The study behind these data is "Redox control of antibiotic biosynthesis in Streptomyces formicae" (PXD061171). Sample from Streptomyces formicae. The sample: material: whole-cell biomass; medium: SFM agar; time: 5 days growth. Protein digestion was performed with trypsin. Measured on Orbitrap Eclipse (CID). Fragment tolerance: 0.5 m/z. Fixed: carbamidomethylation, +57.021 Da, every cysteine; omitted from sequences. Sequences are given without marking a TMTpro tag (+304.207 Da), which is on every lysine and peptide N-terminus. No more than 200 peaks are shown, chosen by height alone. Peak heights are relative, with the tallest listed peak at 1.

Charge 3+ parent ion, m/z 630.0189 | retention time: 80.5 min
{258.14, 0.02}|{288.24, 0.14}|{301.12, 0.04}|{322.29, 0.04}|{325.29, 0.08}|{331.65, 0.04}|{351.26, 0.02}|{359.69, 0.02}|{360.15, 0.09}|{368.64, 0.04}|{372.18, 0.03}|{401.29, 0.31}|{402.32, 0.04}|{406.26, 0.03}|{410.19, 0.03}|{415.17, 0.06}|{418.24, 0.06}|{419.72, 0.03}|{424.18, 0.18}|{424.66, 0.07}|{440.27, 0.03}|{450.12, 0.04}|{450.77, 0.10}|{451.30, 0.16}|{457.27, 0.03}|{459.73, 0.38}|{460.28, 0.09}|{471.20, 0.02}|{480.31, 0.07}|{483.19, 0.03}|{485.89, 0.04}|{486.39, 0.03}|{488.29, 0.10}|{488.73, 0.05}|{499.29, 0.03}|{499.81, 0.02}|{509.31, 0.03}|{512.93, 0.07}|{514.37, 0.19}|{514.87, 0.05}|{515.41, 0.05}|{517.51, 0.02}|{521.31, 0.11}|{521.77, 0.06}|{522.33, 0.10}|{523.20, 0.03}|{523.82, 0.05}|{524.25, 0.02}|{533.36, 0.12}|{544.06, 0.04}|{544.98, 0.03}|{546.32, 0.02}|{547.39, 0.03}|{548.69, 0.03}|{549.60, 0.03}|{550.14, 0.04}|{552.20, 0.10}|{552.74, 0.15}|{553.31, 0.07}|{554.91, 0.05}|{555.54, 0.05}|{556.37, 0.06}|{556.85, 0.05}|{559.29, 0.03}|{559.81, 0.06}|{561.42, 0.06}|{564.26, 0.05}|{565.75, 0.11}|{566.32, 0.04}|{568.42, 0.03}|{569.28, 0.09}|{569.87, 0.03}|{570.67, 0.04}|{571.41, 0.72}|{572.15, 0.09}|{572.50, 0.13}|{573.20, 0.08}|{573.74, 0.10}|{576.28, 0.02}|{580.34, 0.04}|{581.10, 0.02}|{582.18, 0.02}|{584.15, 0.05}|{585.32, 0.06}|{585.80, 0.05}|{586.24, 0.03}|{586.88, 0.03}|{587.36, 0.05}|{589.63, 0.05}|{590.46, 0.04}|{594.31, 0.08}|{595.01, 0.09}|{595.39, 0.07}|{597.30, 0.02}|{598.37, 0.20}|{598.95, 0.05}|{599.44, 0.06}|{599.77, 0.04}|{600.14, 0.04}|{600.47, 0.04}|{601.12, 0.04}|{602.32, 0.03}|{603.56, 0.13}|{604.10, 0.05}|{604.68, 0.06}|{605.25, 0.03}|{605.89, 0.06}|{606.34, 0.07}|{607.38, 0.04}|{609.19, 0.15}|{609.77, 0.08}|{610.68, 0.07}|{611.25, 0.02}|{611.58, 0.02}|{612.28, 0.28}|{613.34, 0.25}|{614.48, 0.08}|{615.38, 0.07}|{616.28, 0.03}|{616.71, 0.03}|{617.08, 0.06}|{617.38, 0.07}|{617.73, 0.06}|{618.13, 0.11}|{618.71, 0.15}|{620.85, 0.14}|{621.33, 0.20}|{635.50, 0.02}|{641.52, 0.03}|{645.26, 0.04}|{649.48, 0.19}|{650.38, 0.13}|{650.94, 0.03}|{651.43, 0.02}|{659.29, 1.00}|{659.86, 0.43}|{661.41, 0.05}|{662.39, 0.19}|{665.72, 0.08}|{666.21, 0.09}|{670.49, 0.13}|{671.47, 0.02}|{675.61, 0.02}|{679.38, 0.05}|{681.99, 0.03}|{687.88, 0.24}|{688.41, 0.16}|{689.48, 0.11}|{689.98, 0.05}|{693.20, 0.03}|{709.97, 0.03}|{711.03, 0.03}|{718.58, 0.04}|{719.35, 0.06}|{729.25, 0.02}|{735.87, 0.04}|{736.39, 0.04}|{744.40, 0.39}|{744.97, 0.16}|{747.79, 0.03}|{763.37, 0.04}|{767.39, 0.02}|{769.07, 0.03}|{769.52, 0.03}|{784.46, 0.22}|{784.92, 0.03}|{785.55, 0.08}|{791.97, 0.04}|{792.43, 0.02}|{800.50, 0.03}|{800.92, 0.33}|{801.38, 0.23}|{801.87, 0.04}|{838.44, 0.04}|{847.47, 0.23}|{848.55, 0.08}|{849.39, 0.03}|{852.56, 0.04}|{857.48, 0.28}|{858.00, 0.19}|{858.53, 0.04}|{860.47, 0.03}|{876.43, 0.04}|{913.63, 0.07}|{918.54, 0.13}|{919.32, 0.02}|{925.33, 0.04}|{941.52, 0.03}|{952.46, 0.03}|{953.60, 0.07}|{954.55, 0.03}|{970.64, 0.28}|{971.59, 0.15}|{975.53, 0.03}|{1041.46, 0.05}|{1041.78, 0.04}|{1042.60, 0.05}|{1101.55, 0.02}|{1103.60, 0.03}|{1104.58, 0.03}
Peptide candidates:
#1 LDEGQAGENVGLLLR, probability 0.99
Mods: only the fixed ones
Precursor mass error: -2.0 ppm
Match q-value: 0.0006
Protein: Elongation factor Tu (tuf, A0A291QDM5)
Position in protein: 269-283
Precursor neutral mass: 1887.035 Da
Residues the ladder does not order: L1-D2, G4-Q5
Interpreted peaks: 288.24 = y2 | 401.29 = y3 | 514.37 = y4 | 571.41 = y5 | 670.49 = y6 | 784.46 = y7 | 970.64 = y9 | 521.31 = y10 2+ | 533.36 = b2 | 662.39 = b3 | 847.47 = b5 | 918.54 = b6 | 459.73 = b6 2+ | 975.53 = b7 | 488.29 = b7 2+ | 1104.58 = b8 | 552.74 = b8 2+ | 609.77 = b9 2+ | 659.29 = b10 2+ | 687.88 = b11 2+ | 744.40 = b12 2+ | 800.92 = b13 2+ | 857.48 = b14 2+ | 402.32 = y3 13C | 671.47 = y6 13C | 848.55 = b5 13C | 971.59 = y9 13C